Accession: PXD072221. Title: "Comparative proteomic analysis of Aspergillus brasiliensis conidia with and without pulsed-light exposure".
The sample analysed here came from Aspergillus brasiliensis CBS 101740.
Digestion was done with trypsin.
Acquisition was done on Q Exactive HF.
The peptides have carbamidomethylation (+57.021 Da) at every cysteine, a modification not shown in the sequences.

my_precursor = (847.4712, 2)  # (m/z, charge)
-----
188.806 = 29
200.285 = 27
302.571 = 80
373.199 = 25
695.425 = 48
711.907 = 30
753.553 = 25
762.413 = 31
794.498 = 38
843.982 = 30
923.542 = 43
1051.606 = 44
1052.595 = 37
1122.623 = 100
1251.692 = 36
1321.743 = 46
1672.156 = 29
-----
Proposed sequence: VATTAQAQEVHAAIRK (firm, 99%)
Mods: none | Mass error: +0.4 ppm | Cleavages seen: 8 of 15 | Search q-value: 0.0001 | Protein's organism: Aspergillus brasiliensis | Precursor neutral mass: 1692.928 Da | Order not fixed by the main ion series: V1-A2, A5-Q6, H11-K16
Ions assigned: 695.43: y6 | 794.50: y7 | 923.54: y8 | 1051.61: y9 | 1122.62: y10 | 1321.74: y12 | 711.91: y13(2+) | 762.41: y14(2+)